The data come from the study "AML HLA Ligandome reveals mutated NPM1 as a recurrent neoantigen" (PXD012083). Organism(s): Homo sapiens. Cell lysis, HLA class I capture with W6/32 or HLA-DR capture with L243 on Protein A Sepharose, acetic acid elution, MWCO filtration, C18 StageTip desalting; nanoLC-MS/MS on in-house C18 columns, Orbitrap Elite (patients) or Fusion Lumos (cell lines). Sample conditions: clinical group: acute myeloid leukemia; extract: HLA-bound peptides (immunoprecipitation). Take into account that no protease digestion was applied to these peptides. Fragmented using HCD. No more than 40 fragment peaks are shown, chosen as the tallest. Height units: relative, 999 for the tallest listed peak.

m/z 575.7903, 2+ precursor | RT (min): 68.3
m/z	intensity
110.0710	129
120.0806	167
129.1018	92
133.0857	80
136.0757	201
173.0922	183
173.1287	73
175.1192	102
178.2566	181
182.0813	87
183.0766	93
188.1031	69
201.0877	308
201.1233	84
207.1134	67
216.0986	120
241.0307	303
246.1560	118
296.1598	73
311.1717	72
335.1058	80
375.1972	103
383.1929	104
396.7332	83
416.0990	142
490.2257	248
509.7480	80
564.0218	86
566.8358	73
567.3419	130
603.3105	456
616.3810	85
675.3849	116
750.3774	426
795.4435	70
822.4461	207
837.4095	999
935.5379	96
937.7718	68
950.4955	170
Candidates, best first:
- EAISFIDEAR - 99%
PTMs: none
Theoretical neutral mass: 1149.5666 Da
Precursor error: -0.5 ppm
Intensity explained: 58%
Bonds covered: 8 of 9
Residues whose order the peaks leave open: E1-A2
Fragment annotation: 837.4095 [y7], 603.3105 [y5], 750.3774 [y6], 201.0877 [b2], 490.2257 [y4], 173.0922 [a2], 950.4955 [y8], 120.0806 [imm. F], 246.1560 [y2], 383.1929 [b4-H2O], 375.1972 [y3], 175.1192 [y1], 183.0766 [b2-H2O], 201.1233 [internal IS], 173.1287 [internal IS-CO], 296.1598 [b3-H2O]